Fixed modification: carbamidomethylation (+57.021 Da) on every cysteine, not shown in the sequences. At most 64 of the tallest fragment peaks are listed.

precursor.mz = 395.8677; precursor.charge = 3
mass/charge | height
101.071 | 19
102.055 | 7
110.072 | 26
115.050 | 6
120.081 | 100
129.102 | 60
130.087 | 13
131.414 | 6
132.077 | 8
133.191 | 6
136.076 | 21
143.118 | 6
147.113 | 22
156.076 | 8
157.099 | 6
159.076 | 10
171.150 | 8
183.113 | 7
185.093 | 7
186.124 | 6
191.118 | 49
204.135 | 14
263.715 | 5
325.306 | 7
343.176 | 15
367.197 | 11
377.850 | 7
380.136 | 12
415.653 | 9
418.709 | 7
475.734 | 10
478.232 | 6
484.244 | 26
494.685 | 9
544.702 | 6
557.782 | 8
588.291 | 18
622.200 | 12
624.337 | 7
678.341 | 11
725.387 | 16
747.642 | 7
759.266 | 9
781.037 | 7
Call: AFGGQTKEYGK
Estimated confidence: 99%
Elemental formula: C53H80N14O17 | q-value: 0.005 | From protein: Succinate dehydrogenase [ubiquinone] flavoprotein subunit, mitochondrial (SDH1, Q00711) | Position in protein: 163-173 | Observed mass: 1184.581 Da | Stretches of unproven order: G3-Q5, K7-E8
Fragment ions:
120.08	immonium F
129.10	y1-H2O
191.12	a2
484.24	y9++
147.11	y1
136.08	immonium Y
101.07	immonium Q
725.39	y6
204.14	y2
130.09	y1-NH3
367.20	y3
475.73	y9-NH3++
557.78	y10++
102.06	immonium E
624.34	y5
418.71	y7-NH3++
478.23	y4-H2O
186.12	y2-H2O
115.05	internal GG

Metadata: The sample analysed here came from Saccharomyces cerevisiae. Sample conditions: material: mitochondria. Digest: trypsin. Analysis was carried out on Orbitrap Exploris 480.